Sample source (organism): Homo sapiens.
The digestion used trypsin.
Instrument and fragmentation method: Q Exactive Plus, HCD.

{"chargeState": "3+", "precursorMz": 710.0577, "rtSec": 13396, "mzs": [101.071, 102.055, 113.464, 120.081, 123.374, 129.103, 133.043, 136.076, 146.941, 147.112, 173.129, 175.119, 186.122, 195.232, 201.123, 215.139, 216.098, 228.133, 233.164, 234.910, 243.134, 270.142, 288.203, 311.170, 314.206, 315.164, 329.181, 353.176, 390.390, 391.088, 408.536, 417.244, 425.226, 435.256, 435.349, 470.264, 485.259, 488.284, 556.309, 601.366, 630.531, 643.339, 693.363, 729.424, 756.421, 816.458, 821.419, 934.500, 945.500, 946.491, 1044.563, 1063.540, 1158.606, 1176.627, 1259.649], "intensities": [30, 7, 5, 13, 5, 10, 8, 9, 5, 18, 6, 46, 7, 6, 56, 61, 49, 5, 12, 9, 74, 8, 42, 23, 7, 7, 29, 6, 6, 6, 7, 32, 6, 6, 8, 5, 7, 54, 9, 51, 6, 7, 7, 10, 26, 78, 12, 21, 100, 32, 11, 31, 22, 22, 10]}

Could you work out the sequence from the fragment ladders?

The precursor has m/z 710.0577 and charge 3+, which gives a neutral mass of 2127.151 Da.

y series read C-terminus first; origin at water plus a proton (19.018):
y1 175.119: +156.101 = R
y2 288.203: +113.084 = L/I
y3 417.244: +129.041 = E
y4 488.284: +71.040 = A
y5 601.366: +113.082 = L/I
y6 729.424: +128.058 = Q
y7 816.458: +87.034 = S
y8 945.500: +129.042 = E
y9 1044.563: +99.063 = V
y10 1158.606: +114.043 = N
y11 1259.649: +101.043 = T
Subtracting the last y ion from MH+: 868.51 = an unresolved gap

b ions read from the N-terminal end; the starting point is a proton (1.007):
b2 201.123: +200.116 = a gap, perhaps L/I + S, or T + V
b3 329.181: +128.058 = Q
b5 556.309: +227.128 = a gap, perhaps A + R, or L/I + N, or Q + V
b6 643.339: +87.030 = S
b7 756.421: +113.082 = L/I

Across the two ladders, b 756.421 to the complement of y 1259.649: 113.10 = L/I

Putting the steps together: [gap 200.116]Q[gap 227.128]SLLTNVESQLAELR. This is not a full sequence. I and L are not distinguished.

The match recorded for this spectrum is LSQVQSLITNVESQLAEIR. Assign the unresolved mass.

- LS: calculated 200.116, observed 200.116
- VQ: calculated 227.127, observed 227.128
The whole peptide comes to 2127.154 Da, against 2127.151 measured.

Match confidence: very high
Peaks accounted for: 101.071 is Imm-Q, 102.055 is Imm-E, 173.129 is a2, 175.119 is y1, 201.123 is b2, 215.139 is internal IT, 216.098 is internal SQ, 228.133 is internal QV, 243.134 is internal EI, 288.203 is y2, 311.170 is b3-H2O, 314.206 is internal SLI, 315.164 is internal SQV, 329.181 is b3, 417.244 is y3, 488.284 is y4, 556.309 is b5, 601.366 is y5, 643.339 is b6, 729.424 is y6, 756.421 is b7, 816.458 is y7, 945.500 is y8, 1044.563 is y9, 1158.606 is y10, 1259.649 is y11